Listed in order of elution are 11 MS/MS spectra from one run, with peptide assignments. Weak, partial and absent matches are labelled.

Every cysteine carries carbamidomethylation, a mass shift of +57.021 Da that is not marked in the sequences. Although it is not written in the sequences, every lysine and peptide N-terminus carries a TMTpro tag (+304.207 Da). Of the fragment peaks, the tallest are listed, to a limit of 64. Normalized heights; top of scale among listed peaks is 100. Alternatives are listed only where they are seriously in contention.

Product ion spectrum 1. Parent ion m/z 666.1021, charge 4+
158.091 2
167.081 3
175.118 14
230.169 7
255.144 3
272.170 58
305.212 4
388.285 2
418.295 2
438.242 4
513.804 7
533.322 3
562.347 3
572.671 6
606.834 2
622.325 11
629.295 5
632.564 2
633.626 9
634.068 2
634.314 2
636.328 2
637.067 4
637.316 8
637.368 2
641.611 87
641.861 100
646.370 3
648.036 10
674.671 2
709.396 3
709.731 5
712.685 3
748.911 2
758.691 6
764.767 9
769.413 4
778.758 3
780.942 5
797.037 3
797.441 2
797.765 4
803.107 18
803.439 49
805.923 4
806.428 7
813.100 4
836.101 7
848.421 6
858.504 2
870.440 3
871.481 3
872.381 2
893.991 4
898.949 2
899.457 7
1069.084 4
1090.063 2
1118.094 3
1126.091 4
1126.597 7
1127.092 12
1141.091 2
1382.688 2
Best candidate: SKSDGEAKPEPSPS[Phospho]PR (90%); else SKSDGEAKPEPS[Phospho]PSPR (5%)
Positional isomers that this scan does not fully resolve.
Calculated monoisotopic mass: 2660.3992 Da; Explained intensity: 58%; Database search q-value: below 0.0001; Order not shown by the fragments: S1-D4, G5-E6, A7-K8, P9-E10, P11-S12, P13-S14
What each peak is for the leading candidate:
158.091 → y1-NH3
175.118 → y1
255.144 → y2-NH3
272.170 → y2
305.212 → cleaved tag
438.242 → y4-H3PO4
513.804 → b4++
572.671 → b8+++
606.834 → b6++
622.325 → y6-H3PO4
641.611 → parent-H3PO4++++
641.861 → parent-H3PO4++++ isotope
648.036 → b10+++
709.396 → b12+++
709.731 → b12+++ isotope
769.413 → y12-H3PO4++
848.421 → y8-H3PO4
858.504 → b8++
870.440 → y14-H3PO4++

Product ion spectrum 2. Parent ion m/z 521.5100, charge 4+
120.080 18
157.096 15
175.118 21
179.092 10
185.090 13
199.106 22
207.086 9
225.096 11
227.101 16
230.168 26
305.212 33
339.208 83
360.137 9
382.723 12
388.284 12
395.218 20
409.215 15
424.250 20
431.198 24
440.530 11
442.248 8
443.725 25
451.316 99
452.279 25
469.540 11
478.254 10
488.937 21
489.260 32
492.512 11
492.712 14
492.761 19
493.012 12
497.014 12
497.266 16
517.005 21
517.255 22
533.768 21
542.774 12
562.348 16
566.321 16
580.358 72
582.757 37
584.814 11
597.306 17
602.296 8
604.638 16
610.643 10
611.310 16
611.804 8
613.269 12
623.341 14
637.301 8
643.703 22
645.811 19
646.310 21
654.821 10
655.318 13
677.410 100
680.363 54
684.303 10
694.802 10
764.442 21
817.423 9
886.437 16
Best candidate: FNGGHS[Phospho]PTHSPEK (98%)
Calculated monoisotopic mass: 2082.0181 Da; Explained intensity: 68%; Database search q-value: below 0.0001; Order not shown by the fragments: P7-H9
What each peak is:
120.080 → immonium F
157.096 → internal SP-CO
185.090 → internal SP
199.106 → internal PT
207.086 → internal HS-H2O
225.096 → internal HS
227.101 → internal PE
305.212 → cleaved tag
339.208 → y3++
382.723 → y4++
409.215 → b5++
440.530 → b9+++
442.248 → y5-H2O++
443.725 → b6-H3PO4++
451.316 → y1
452.279 → b1
469.540 → b10+++
492.712 → b6++
497.014 → parent-H3PO4++++
497.266 → parent-H3PO4++++ isotope
517.005 → parent-H2O++++
517.255 → parent-NH3++++
542.774 → b8-H3PO4++
562.348 → y2-H2O
566.321 → b2
580.358 → y2
582.757 → b8-H2O++
584.814 → y8-H3PO4++
623.341 → b3
654.821 → b10-H3PO4++
655.318 → b10-H3PO4++ isotope
677.410 → y3
680.363 → b4
694.802 → b10-H2O++
764.442 → y4
817.423 → b5
886.437 → b6-H3PO4

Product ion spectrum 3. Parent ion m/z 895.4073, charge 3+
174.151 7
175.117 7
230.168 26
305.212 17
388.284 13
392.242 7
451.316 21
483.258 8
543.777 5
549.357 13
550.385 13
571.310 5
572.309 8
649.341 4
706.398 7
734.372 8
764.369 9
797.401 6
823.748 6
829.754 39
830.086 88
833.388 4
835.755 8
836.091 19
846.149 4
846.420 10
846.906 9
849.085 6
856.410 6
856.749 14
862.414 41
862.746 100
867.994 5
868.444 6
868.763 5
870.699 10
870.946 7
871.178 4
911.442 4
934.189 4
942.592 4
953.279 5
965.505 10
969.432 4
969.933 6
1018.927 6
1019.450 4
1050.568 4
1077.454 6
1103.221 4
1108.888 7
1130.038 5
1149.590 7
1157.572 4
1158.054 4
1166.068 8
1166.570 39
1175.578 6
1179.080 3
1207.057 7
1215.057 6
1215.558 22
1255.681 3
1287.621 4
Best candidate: EHYPVSS[Phospho]PSS[Phospho]PSPPAQPGGVSR (50%); else EHYPVS[Phospho]SPSS[Phospho]PSPPAQPGGVSR (25%); else EHYPVSS[Phospho]PS[Phospho]SPSPPAQPGGVSR (5%)
Positional isomers that this scan does not fully resolve.
What each peak is for the leading candidate:
175.117 → y1
305.212 → cleaved tag
483.258 → y10++
543.777 → b7-H3PO4++
571.310 → b2
572.309 → y6
734.372 → b3
862.746 → parent-H3PO4+++
965.505 → y10
1149.590 → y12

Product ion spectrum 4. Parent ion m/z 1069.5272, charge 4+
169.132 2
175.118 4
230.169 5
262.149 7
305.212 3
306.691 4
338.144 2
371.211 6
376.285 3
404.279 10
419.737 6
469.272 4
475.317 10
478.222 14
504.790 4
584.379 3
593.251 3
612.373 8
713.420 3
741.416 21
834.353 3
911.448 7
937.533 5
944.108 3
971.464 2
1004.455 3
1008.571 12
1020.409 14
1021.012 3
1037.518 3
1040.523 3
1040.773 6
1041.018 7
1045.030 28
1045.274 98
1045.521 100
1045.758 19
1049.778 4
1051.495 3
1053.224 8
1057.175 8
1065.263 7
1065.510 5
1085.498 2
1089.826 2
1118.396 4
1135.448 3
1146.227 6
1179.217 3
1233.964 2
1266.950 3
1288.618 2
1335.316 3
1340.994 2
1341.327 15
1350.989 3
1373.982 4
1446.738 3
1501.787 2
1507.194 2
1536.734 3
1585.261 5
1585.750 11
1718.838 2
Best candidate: VAHEPVAPPEDKESESEAKVDGETAS[Phospho]DSESR (60%); else VAHEPVAPPEDKESESEAKVDGET[Phospho]ASDSESR (30%)
Positional isomers that this scan does not fully resolve.
What each peak is for the leading candidate:
175.118 → y1
262.149 → y2
305.212 → cleaved tag
306.691 → b3++
338.144 → internal AHE
371.211 → b4++
376.285 → a1
404.279 → b1
419.737 → b5++
469.272 → b6++
475.317 → b2
478.222 → y4
504.790 → b7++
584.379 → a3
593.251 → y5
612.373 → b3
713.420 → a4
741.416 → b4
834.353 → y8-H3PO4
937.533 → b6
1008.571 → b7
1020.409 → y10-H3PO4
1045.030 → parent-H3PO4++++
1045.274 → parent-H3PO4++++ isotope
1045.521 → parent-H3PO4++++ 2nd isotope
1053.224 → b21+++
1065.263 → parent-NH3++++
1065.510 → parent-NH3++++ isotope
1085.498 → y18-H3PO4++
1089.826 → y24+++
1118.396 → y10
1135.448 → y11-H3PO4
1446.738 → b11
1536.734 → y23-H3PO4++
1585.261 → y24-H3PO4++
1585.750 → y24-H3PO4++ isotope
1718.838 → y27-H3PO4++

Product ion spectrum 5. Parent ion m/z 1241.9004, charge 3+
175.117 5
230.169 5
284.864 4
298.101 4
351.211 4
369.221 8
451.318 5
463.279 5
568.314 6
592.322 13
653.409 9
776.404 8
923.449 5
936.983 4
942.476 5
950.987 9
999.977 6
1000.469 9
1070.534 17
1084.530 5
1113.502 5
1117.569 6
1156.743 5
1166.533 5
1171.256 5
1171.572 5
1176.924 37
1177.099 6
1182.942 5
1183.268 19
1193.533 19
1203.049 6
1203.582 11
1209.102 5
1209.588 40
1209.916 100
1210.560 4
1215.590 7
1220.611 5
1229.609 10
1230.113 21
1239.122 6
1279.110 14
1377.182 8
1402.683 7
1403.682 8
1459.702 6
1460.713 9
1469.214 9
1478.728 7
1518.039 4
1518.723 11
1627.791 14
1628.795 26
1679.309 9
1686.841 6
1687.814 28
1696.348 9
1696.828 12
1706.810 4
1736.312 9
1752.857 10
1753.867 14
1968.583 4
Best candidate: GTEPSPGGT[Phospho]PQPSRPVS[Phospho]PAGPPEGVPEEAQPPR (85%); else GTEPSPGGT[Phospho]PQPS[Phospho]RPVSPAGPPEGVPEEAQPPR (10%)
Positional isomers that this scan does not fully resolve.
Calculated monoisotopic mass: 3722.7303 Da; Explained intensity: 31%; Order not shown by the fragments: G1-T2, P4-S5, P6-S17, P18-A19, P21-V25, P26-E28, A29-Q30
What each peak is for the leading candidate:
175.117 → y1
351.211 → y3-H2O
369.221 → y3
463.279 → b2
568.314 → y5
592.322 → b3
776.404 → b5
923.449 → y8
999.977 → b17-H3PO4++
1070.534 → b9-H3PO4
1209.588 → b22-H3PO4++
1229.609 → y24-H3PO4++
1230.113 → y24-H3PO4++ isotope
1402.683 → y13
1403.682 → y13 isotope
1459.702 → y14
1460.713 → y14 isotope
1627.791 → y16
1628.795 → y16 isotope

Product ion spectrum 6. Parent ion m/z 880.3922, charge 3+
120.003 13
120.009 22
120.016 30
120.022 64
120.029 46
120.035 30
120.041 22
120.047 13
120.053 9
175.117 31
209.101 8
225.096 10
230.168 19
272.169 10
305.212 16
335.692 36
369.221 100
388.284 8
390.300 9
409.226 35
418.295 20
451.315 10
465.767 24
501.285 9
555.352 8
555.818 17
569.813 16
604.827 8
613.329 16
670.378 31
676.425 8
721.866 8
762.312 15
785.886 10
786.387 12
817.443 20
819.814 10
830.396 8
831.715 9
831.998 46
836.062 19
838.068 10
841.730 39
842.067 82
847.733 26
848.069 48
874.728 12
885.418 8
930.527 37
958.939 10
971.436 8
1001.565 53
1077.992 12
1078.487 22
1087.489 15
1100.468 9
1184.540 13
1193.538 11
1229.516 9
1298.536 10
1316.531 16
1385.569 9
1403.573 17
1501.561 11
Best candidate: LHDFLAHSSEESEETSS[Phospho]PPR (65%); else LHDFLAHSSEESEETS[Phospho]SPPR (15%); else LHDFLAHSSEESEET[Phospho]SSPPR (10%); else LHDFLAHSSEES[Phospho]EETSSPPR (10%)
Positional isomers that this scan does not fully resolve.
What each peak is for the leading candidate:
175.117 → y1
209.101 → internal AH
225.096 → internal HS
272.169 → y2
305.212 → cleaved tag
335.692 → b3++
369.221 → y3
390.300 → a1
409.226 → b4++
418.295 → b1
465.767 → b5++
501.285 → b6++
555.352 → b2
569.813 → b7++
613.329 → b8++
670.378 → b3
785.886 → b11++
786.387 → b11++ isotope
817.443 → b4
819.814 → y14++
847.733 → parent-H3PO4+++
848.069 → parent-H3PO4+++ isotope
930.527 → b5
971.436 → y9-H3PO4
1001.565 → b6
1100.468 → y10-H3PO4
1229.516 → y11-H3PO4
1403.573 → y13-H3PO4
1501.561 → y13

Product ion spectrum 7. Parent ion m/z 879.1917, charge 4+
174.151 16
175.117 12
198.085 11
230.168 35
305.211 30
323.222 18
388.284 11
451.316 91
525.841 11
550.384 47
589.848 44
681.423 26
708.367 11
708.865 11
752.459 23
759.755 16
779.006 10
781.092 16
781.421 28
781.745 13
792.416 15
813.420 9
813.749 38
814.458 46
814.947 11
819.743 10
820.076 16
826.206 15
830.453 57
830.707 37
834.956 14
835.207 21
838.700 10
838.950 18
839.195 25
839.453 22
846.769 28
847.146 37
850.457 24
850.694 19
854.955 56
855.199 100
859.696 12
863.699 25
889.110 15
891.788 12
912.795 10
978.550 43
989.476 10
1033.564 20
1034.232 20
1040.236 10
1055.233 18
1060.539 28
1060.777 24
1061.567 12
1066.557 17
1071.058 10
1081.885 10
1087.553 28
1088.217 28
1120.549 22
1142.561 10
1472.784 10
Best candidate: ESVKGS[Phospho]PKESM[Oxidation]EAS[Phospho]PEAMVK (40%); else ES[Phospho]VKGSPKESM[Oxidation]EAS[Phospho]PEAMVK (20%); else ESVKGS[Phospho]PKES[Phospho]M[Oxidation]EASPEAMVK (15%); else ES[Phospho]VKGS[Phospho]PKESM[Oxidation]EASPEAMVK (5%)
Positional isomers that this scan does not fully resolve.
What each peak is for the leading candidate:
305.211 → cleaved tag
451.316 → y1
550.384 → y2
589.848 → b6-H3PO4++
681.423 → y3
752.459 → y4
978.550 → y6

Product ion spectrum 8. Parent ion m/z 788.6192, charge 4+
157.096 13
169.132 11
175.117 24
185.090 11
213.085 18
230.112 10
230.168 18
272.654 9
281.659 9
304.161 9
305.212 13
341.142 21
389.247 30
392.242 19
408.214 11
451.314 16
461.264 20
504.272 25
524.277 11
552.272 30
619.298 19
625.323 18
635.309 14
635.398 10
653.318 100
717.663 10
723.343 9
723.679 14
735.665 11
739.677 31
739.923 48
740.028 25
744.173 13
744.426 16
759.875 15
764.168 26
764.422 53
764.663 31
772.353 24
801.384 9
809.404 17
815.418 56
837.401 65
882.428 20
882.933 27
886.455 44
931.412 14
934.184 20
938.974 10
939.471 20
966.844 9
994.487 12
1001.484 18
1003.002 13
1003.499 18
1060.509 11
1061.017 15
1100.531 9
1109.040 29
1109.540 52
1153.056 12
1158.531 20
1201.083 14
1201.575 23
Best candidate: SCTPSPDQISHRAS[Phospho]LEDAPVDDLTR (55%); else SCTPSPDQIS[Phospho]HRASLEDAPVDDLTR (45%)
Positional isomers that this scan does not fully resolve.
What each peak is for the leading candidate:
157.096 → internal PS-CO
175.117 → y1
185.090 → internal PS
213.085 → internal PD
305.212 → cleaved tag
341.142 → internal PDQ
389.247 → y3
392.242 → b1
408.214 → y7++
504.272 → y4
524.277 → a2
552.272 → b2
619.298 → y5
625.323 → a3
635.309 → b3-H2O
653.318 → b3
717.663 → b16+++
772.353 → y20+++
809.404 → a5
815.418 → y7
837.401 → b5
882.428 → y16-H3PO4++
882.933 → y16-H3PO4++ isotope
886.455 → y8
931.412 → y16++
938.974 → y17-H3PO4++
939.471 → y17-H3PO4++ isotope
1001.484 → y9
1003.002 → y18-H3PO4++
1003.499 → y18-H3PO4++ isotope
1060.509 → y19-H3PO4++
1061.017 → y19-H3PO4++ isotope
1109.040 → y20-H3PO4++
1109.540 → y20-H3PO4++ isotope
1201.083 → y22-H3PO4++
1201.575 → y22-H3PO4++ isotope

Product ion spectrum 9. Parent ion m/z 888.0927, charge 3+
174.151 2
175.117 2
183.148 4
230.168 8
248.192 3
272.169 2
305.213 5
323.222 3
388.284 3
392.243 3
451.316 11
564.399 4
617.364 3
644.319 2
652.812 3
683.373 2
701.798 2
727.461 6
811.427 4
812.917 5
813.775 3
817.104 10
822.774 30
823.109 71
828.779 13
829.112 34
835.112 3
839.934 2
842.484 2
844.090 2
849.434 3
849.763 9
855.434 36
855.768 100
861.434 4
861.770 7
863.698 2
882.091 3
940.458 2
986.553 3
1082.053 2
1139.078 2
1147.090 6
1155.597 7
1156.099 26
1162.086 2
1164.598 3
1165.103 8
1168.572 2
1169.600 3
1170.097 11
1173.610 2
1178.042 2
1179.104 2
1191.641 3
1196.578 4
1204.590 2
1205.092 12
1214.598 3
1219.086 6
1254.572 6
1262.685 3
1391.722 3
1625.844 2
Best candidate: SRS[Phospho]RS[Phospho]PHEAGFCVYLK (85%); else S[Phospho]RSRS[Phospho]PHEAGFCVYLK (5%)
Positional isomers that this scan does not fully resolve.
Calculated monoisotopic mass: 2661.2785 Da; Explained intensity: 34%; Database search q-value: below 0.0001; Order not shown by the fragments: R2-S5, P6-F11, C12-V13
What each peak is for the leading candidate:
305.213 → cleaved tag
392.243 → b1
451.316 → y1
564.399 → y2
617.364 → b3-H3PO4
727.461 → y3
812.917 → y11++
855.434 → parent-H3PO4+++
855.768 → parent-H3PO4+++ isotope
882.091 → parent-H2O+++
940.458 → b5-H3PO4
986.553 → y5
1173.610 → y7-NH3

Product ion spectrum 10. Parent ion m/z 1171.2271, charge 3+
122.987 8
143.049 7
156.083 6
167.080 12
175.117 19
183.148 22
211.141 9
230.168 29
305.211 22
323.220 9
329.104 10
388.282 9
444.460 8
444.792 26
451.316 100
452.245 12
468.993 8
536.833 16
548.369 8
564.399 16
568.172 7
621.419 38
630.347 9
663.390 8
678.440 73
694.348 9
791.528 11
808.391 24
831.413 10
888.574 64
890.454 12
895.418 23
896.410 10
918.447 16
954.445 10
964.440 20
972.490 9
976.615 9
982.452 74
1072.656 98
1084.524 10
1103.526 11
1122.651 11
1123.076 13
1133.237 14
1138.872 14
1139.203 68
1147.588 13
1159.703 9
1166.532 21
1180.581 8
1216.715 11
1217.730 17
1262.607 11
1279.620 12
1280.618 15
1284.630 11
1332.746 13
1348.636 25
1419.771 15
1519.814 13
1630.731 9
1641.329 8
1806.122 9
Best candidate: M[Oxidation]QNNSSPSIS[Phospho]PNTSFTSDGSPSPLGGIK (90%); else M[Oxidation]QNNSSPSISPNTS[Phospho]FTSDGSPSPLGGIK (5%)
Positional isomers that this scan does not fully resolve.
Calculated monoisotopic mass: 3510.6835 Da; Explained intensity: 62%; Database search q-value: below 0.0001; Order not shown by the fragments: Q2-N3, P7-S8, S10-F15, T16-D18, G19-S20, P21-S22
What each peak is for the leading candidate:
183.148 → internal PL-CO
211.141 → internal PL
305.211 → cleaved tag
444.792 → y6++
451.316 → y1
452.245 → b1
536.833 → y8++
564.399 → y2
621.419 → y3
630.347 → b3-CH4SO
678.440 → y4
694.348 → b3
791.528 → y5
808.391 → b4
888.574 → y6
895.418 → b5
918.447 → b6-CH4SO
964.440 → b6-H2O
982.452 → b6
1072.656 → y8
1166.532 → b8
1216.715 → y10
1279.620 → b9
1280.618 → b9 isotope
1348.636 → b10-H3PO4
1519.814 → y13

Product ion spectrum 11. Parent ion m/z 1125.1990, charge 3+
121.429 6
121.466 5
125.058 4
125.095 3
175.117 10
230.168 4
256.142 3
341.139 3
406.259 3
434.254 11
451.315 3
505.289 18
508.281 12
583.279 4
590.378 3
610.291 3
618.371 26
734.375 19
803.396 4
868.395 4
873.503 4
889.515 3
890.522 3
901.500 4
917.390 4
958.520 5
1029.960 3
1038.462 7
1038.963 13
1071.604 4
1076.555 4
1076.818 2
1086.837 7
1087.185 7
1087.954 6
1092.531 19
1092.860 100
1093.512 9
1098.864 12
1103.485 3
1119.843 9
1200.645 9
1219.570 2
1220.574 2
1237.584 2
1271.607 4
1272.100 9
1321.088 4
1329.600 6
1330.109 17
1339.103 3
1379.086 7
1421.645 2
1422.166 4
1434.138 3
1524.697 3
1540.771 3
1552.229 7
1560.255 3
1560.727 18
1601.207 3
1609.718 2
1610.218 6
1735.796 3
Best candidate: EALPWGLEPQDVQSSDEMRS[Phospho]PEGYLR (85%)
Calculated monoisotopic mass: 3372.5658 Da; Explained intensity: 47%; Order not shown by the fragments: P4-W5, P9-D11, V12-S20, P21-E22, G23-L25
What each peak is:
175.117 → y1
341.139 → internal PQD
406.259 → a1
434.254 → b1
505.289 → b2
508.281 → y4
583.279 → internal PWGLE
590.378 → a3
610.291 → y10-H3PO4++
618.371 → b3
734.375 → y6
803.396 → y7-H3PO4
868.395 → y15-H3PO4++
873.503 → a5
901.500 → b5
917.390 → y15++
958.520 → b6
1038.462 → y18-H3PO4++
1038.963 → y18-H3PO4++ isotope
1071.604 → b7
1092.531 → parent-H3PO4+++
1200.645 → b8
1219.570 → y10-H3PO4
1220.574 → y10-H3PO4 isotope
1271.607 → b20-H3PO4++
1272.100 → b20-H3PO4++ isotope
1329.600 → y23-H3PO4++
1330.109 → y23-H3PO4++ isotope
1540.771 → b11
1735.796 → y15-H3PO4

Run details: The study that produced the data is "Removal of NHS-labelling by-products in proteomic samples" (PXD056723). Species listed for the study: Homo sapiens and Bos taurus. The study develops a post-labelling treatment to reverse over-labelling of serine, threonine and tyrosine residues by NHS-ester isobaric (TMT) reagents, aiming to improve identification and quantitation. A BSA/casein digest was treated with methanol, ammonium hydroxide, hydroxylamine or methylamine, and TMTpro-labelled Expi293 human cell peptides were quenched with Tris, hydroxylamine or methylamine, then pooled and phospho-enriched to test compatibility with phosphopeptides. Sample details: strain: Expi293; material: cell line tryptic peptides; treatment: pooled quench conditions; extract: phosphopeptide enriched (Zr IMAC); pooled channels: Tris, hydroxylamine, methylamine quench. Protein digestion was performed with trypsin. Which instrument and fragmentation? Orbitrap Ascend and HCD.